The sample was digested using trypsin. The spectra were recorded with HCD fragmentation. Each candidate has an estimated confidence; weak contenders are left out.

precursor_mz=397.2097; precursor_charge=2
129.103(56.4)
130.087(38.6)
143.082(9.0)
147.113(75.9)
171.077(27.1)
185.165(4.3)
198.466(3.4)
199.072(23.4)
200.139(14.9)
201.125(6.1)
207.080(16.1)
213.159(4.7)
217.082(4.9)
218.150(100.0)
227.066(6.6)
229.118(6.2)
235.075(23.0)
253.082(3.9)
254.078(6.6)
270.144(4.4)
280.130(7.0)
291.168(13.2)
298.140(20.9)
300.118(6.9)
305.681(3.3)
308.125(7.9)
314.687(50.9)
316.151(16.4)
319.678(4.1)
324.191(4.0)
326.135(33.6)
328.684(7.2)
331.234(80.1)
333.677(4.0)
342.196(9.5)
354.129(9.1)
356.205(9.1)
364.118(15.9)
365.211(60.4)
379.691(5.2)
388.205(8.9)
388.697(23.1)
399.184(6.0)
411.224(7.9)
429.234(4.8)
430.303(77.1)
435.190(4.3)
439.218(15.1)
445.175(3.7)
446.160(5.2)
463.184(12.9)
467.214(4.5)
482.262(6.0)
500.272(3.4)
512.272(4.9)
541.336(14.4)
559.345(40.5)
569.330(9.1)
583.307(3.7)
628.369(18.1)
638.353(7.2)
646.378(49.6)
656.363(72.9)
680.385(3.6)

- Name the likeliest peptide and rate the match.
  M(ox)SEVIAK
Match probability: 99%

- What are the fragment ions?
  129.103 -> y1-H2O, 130.087 -> y1-NH3, 147.113 -> y1, 171.077 -> b2-CH4SO, 185.165 -> internal VI-CO, 199.072 -> internal SE-H2O, 200.139 -> y2-H2O, 201.125 -> y2-NH3, 207.080 -> a2, 213.159 -> internal VI, 217.082 -> internal SE, 218.150 -> y2, 229.118 -> internal EV, 235.075 -> b2, 298.140 -> internal SEV-H2O, 300.118 -> b3-CH4SO, 314.687 -> y6-H2O++, 316.151 -> internal SEV, 331.234 -> y3, 364.118 -> b3, 365.211 -> parent-CH4SO++, 388.205 -> parent-H2O++, 388.697 -> parent-NH3++, 429.234 -> internal SEVI, 430.303 -> y4, 435.190 -> a4, 445.175 -> b4-H2O, 463.184 -> b4, 512.272 -> b5-CH4SO, 541.336 -> y5-H2O, 559.345 -> y5, 583.307 -> b6-CH4SO, 628.369 -> y6-H2O, 646.378 -> y6